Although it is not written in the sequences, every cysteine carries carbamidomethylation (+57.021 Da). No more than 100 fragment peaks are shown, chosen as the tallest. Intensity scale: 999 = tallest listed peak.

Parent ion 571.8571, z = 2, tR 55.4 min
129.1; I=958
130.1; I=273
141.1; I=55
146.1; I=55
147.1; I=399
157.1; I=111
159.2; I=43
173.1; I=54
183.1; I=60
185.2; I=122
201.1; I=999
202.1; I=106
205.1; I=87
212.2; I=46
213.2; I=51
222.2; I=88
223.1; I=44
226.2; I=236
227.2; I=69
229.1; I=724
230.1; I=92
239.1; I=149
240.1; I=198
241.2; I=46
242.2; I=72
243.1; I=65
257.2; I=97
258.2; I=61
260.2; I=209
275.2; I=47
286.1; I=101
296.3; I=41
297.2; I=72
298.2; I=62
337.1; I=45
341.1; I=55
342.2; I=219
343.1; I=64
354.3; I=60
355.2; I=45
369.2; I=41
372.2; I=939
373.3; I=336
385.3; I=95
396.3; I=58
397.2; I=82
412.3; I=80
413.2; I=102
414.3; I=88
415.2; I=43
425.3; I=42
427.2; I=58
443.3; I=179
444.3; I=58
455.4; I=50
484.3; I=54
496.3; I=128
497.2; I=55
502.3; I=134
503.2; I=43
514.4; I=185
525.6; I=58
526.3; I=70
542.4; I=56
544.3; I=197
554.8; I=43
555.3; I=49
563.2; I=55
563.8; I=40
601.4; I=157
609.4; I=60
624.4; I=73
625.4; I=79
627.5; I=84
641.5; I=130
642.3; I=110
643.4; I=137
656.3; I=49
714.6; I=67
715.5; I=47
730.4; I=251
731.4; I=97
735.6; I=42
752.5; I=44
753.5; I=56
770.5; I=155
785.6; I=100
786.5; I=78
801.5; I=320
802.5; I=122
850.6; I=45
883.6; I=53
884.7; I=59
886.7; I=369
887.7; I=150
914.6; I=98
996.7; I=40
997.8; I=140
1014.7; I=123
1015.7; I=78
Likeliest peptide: no peptide assigned
Measured neutral mass: 1141.700 Da

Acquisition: Digestion enzyme: trypsin. The method of fragmentation was HCD. Fragments were measured at unit resolution, so match them within 0.5 m/z.